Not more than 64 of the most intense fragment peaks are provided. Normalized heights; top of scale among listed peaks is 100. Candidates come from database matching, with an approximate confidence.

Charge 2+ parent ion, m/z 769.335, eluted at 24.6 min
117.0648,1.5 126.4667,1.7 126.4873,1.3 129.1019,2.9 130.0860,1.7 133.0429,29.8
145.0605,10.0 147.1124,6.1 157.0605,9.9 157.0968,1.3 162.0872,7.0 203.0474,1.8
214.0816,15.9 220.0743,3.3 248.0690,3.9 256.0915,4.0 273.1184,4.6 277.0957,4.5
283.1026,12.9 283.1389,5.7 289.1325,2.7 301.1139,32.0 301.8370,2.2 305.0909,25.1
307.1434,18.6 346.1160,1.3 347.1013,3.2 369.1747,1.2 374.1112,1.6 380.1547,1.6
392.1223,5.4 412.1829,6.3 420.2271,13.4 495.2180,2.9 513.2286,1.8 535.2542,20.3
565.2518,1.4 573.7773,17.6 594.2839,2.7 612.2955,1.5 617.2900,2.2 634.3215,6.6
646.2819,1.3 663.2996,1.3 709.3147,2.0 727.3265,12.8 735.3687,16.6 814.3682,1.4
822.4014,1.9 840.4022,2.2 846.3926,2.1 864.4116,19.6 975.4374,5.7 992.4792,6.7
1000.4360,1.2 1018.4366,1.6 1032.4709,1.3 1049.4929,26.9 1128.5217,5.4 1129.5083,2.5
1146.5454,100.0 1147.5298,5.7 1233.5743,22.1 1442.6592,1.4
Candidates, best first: {"SGC[+57.0215]SPGQETVDLC[+57.0215]K": 0.99}
Mods: carbamidomethylation on C3 and carbamidomethylation on C13
Elemental formula: C60H100N18O25S2
Monoisotopic mass: 1536.6548 Da
Protein: Pyridoxal phosphate homeostasis protein (SMACR_09360, A0A8S8Z9W3)
Position in protein: 156-169
Observed mass: 1536.655 Da
Peak labels: 117.0648 [a2], 129.1019 [y1-H2O], 130.0860 [y1-NH3], 133.0429 [C(cam) immonium], 145.0605 [b2], 147.1124 [y1], 220.0743 [internal C[+57.0215]S-CO], 248.0690 [internal C[+57.0215]S], 277.0957 [a3], 283.1389 [internal PGQ], 289.1325 [y2-H2O], 305.0909 [b3], 307.1434 [y2], 374.1112 [b4-H2O], 392.1223 [b4], 412.1829 [internal PGQE], 420.2271 [y3], 513.2286 [internal PGQET], 535.2542 [y4], 573.7773 [y10 2+], 612.2955 [internal PGQETV], 617.2900 [y11 2+], 634.3215 [y5], 735.3687 [y6], 864.4116 [y7], 975.4374 [y8-NH3], 992.4792 [y8], 1032.4709 [y9-NH3], 1049.4929 [y9], 1129.5083 [y10-NH3], 1146.5454 [y10], 1233.5743 [y11]

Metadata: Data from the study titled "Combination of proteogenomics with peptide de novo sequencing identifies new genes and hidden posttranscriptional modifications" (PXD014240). Source species: Sordaria macrospora. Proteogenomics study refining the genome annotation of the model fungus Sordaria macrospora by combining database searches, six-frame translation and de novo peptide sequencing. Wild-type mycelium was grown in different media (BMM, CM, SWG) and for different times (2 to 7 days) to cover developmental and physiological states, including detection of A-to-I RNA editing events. The protease used was trypsin.